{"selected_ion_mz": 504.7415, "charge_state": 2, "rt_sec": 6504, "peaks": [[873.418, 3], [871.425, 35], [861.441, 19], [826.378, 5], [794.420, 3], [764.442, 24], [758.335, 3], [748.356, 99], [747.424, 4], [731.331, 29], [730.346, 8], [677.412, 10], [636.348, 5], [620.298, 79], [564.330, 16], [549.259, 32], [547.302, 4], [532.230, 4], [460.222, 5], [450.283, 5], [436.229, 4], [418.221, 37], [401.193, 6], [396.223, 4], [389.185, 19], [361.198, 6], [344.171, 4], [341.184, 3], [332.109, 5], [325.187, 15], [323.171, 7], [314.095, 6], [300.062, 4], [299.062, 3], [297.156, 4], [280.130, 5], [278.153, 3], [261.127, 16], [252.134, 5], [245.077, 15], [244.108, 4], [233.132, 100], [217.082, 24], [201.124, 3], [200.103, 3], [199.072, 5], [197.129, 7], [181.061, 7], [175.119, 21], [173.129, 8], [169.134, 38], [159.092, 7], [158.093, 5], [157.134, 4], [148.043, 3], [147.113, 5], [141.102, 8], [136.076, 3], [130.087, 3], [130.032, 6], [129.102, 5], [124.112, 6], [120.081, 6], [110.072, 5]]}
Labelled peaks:
- 175.119: y1 +R
- 361.198: y2 +W
- 418.221: y3 +G
- 549.259: y4 +M
- 620.298: y5 +A
- 748.356: y6 +Q
- 861.441: y7 +L
- 261.127: b2 +M(ox)L
- 389.185: b3 +Q
- 460.222: b4 +A
- 158.093: y1-NH3
- 344.171: y2-NH3
- 401.193: y3-NH3
- 532.230: y4-NH3
- 731.331: y6-NH3
- 197.129: b2-CH4SO
- 325.187: b3-CH4SO
- 396.223: b4-CH4SO
- 233.132: a2
- 200.103: internal-QA
- 244.108: internal-GW
- 159.092: imm(W)
Proposed peptide: M(ox)LQAMGWR, 99%
Mass error: +0.4 ppm
Share of listed intensity explained: 61%
Bonds covered: 7 of 7
Neutral mass: 1007.468 Da

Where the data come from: The sample analysed here came from Homo sapiens. Recorded for this sample: strain: HEK293T; material: cells; method: Q Exactive, data-dependent MS/MS. The digestion used trypsin. Peptides were fragmented with HCD.